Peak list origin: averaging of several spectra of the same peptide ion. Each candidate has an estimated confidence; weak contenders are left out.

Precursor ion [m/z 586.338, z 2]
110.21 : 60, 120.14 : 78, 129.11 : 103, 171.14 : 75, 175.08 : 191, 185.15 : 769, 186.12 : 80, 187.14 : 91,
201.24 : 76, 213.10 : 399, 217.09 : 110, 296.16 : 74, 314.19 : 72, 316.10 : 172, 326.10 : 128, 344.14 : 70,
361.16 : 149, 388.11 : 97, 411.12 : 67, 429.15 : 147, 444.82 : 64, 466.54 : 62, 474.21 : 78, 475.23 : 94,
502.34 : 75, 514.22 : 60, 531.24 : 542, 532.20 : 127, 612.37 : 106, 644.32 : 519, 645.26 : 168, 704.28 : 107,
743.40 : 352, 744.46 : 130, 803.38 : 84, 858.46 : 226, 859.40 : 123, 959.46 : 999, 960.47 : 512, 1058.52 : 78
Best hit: LVTDVLGIGER
Confidence: almost certain, 99%
Formula: C51H90N14O17 | Calculated monoisotopic mass: 1170.6608 Da | Explained intensity: 78% | Backbone bonds with an ion: 9 of 10
Annotation:
110.21 : 60 <?>, 120.14 : 78 <?>, 129.11 : 103 <?>, 171.14 : 75 <?>, 175.08 : 191 <y1>, 185.15 : 769 <a2>, 186.12 : 80 <?>, 187.14 : 91 <?>,
201.24 : 76 <?>, 213.10 : 399 <b2>, 217.09 : 110 <?>, 296.16 : 74 <b3-18>, 314.19 : 72 <b3>, 316.10 : 172 <?>, 326.10 : 128 <?>, 344.14 : 70 <y3-17>,
361.16 : 149 <y3>, 388.11 : 97 <?>, 411.12 : 67 <b4-18>, 429.15 : 147 <b4>, 444.82 : 64 <?>, 466.54 : 62 <?>, 474.21 : 78 <y4>, 475.23 : 94 <?>,
502.34 : 75 <?>, 514.22 : 60 <y5-17>, 531.24 : 542 <y5>, 532.20 : 127 <y5 iso1>, 612.37 : 106 <?>, 644.32 : 519 <y6>, 645.26 : 168 <y6 iso1>, 704.28 : 107 <?>,
743.40 : 352 <y7>, 744.46 : 130 <y7 iso1>, 803.38 : 84 <?>, 858.46 : 226 <y8>, 859.40 : 123 <y8 iso1>, 959.46 : 999 <y9>, 960.47 : 512 <y9 iso1>, 1058.52 : 78 <y10>

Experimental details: The sample originates from Zea mays. Fragmentation was carried out by HCD. Fragment masses are of low resolution, good to about 0.5 m/z.